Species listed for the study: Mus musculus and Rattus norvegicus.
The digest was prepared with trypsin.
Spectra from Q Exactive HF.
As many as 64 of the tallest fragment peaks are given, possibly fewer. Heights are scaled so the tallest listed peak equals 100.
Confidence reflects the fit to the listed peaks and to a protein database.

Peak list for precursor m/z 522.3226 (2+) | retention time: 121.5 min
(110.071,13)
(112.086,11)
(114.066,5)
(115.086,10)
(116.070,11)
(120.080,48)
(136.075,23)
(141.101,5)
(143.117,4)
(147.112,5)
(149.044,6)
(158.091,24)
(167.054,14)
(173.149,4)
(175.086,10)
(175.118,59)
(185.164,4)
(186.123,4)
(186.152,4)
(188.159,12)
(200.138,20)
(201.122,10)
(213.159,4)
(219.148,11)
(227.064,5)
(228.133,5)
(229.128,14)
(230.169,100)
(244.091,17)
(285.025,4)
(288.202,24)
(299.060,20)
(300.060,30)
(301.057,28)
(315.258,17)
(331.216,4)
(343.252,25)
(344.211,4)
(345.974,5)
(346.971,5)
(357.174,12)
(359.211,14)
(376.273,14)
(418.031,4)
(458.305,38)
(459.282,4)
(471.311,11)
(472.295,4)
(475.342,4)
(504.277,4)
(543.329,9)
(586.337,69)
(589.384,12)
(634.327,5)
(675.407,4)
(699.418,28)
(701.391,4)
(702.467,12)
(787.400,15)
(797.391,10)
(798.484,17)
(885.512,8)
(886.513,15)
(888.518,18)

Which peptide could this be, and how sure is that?
[TMT6plex]-IQDLVAR
Match probability: 85%
Other candidates: [TMT6plex]-LGADLLGR - 10%
More than one peptide fits the precursor and some of the fragments.

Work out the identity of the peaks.
imm. R-NH3 112.086
y1-NH3 158.091
y1 175.118
y2-NH3 229.128
cleaved tag 230.169
a1 315.258
b1 343.252
internal QDL 357.174
y4 458.305
b2 471.311
b3 586.337
b4 699.418
y6 701.391
b5 798.484

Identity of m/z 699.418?
mz=699.418; ion=b4; description=the first 4 residues (IQDL), charge 1+

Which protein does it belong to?
Pleckstrin homology domain-containing family O member 1 (Plekho1, Q9JIY0, Mus musculus), residues 307 to 313 (shared; other genes: 1).

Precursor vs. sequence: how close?
The m/z should be 522.3242 in theory, so the error is -3.0 ppm.